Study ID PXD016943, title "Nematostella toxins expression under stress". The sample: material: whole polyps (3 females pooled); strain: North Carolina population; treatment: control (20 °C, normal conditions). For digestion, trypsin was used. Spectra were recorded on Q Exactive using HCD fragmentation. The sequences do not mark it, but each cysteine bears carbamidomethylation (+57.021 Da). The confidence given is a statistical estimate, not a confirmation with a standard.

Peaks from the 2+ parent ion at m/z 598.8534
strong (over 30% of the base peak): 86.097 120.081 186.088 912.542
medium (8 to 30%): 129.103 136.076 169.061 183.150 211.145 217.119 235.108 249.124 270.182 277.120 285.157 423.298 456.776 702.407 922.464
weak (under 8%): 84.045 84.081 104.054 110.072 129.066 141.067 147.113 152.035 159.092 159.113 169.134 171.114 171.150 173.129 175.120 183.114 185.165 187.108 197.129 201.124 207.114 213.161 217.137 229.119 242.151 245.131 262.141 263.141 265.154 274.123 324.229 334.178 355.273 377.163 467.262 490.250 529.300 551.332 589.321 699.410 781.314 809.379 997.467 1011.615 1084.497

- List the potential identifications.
  GQVPLLVIDDK, probability 0.99

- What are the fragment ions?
    147.11 y1
  262.14 y2
  490.25 y4
  589.32 y5
  702.41 y6
  912.54 y8
  456.78 y8^2+
  1011.62 y9
  186.09 b2
  285.16 b3
  129.10 y1-H2O
  169.06 b2-NH3
  169.13 internal VP-CO
  183.15 internal PL-CO
  185.17 internal LV-CO
  197.13 internal VP
  201.12 internal ID-CO
  211.15 internal PL
  213.16 internal LV
  229.12 internal ID
  324.23 internal PLL
  423.30 internal VPLL
  84.05 imm(Q-NH3)
  84.08 imm(K-NH3)
  86.10 imm(L/I)

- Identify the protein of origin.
  Glutathione transferase (NEMVEDRAFT_v1g179696, A7RMA1), residues 51 to 61; number of other genes with the same peptide: 2.

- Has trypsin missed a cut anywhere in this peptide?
  No, none.